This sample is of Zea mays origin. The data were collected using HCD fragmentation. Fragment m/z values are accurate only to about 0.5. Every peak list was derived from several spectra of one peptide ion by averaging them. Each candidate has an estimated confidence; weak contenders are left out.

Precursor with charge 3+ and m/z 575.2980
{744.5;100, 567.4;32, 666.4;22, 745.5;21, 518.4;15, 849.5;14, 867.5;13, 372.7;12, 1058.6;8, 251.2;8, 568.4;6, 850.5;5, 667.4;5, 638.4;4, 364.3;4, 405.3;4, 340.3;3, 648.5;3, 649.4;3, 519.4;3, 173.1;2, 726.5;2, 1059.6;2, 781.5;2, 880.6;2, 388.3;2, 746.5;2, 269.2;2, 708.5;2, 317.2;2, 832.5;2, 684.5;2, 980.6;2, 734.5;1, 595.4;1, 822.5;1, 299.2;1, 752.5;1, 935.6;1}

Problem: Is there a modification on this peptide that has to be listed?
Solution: No.

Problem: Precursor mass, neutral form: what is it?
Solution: The m/z less the proton mass (1.00728), all multiplied by 3, is 1722.872 Da.

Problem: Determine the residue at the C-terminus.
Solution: Residue: arginine (R).

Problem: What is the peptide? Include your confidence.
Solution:
1. HLMNAVNSLPELTER, 0.99

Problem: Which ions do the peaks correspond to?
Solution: [(251.2, "b2"), (364.3, "b3-H2O"), (372.7, "y6++"), (388.3, "y3-NH3"), (405.3, "y3"), (518.4, "y4"), (519.4, "y4 iso1"), (567.4, "b5"), (568.4, "b5 iso1"), (638.4, "a6"), (648.5, "b6-H2O"), (666.4, "b6"), (667.4, "b6 iso1"), (726.5, "y6-H2O"), (744.5, "y6"), (745.5, "y6 iso1"), (849.5, "b8-H2O"), (867.5, "b8"), (980.6, "b9"), (1058.6, "y9")]

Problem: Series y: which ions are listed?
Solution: y3, y4, y6 and y9.